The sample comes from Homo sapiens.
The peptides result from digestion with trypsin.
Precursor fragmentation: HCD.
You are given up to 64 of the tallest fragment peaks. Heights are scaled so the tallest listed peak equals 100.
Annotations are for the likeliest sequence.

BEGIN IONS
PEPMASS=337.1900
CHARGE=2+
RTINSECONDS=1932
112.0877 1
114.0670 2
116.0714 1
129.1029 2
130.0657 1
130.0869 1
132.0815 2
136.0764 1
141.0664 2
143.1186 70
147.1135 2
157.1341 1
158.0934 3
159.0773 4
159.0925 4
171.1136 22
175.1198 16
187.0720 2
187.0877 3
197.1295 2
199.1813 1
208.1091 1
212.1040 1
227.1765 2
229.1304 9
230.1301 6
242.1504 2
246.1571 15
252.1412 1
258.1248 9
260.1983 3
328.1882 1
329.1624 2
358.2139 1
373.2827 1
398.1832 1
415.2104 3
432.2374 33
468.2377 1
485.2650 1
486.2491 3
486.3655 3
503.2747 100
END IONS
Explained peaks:
| m/z | ion |
|---|---|
| 503.2747 | y4 |
| 143.1186 | a2 |
| 432.2374 | y3 |
| 171.1136 | b2 |
| 175.1198 | y1 |
| 246.1571 | y2 |
| 258.1248 | internal AW |
| 229.1304 | y2-NH3 |
| 230.1301 | internal AW-CO |
| 159.0925 | Imm-W |
| 415.2104 | y3-NH3 |
| 486.2491 | y4-NH3 |
| 158.0934 | y1-NH3 |
| 242.1504 | b3 |
| 329.1624 | internal AWA |
| 328.1882 | precursor-H2O++ |
| 252.1412 | y4++ |
| 112.0877 | Imm-R-NH3 |
| 485.2650 | y4-H2O |
Potential peptides: {"GLAWAR": "probable"}
Modified residues: none | Explained intensity: 88% | Bond coverage: 4 of 5 | Observed mass: 672.365 Da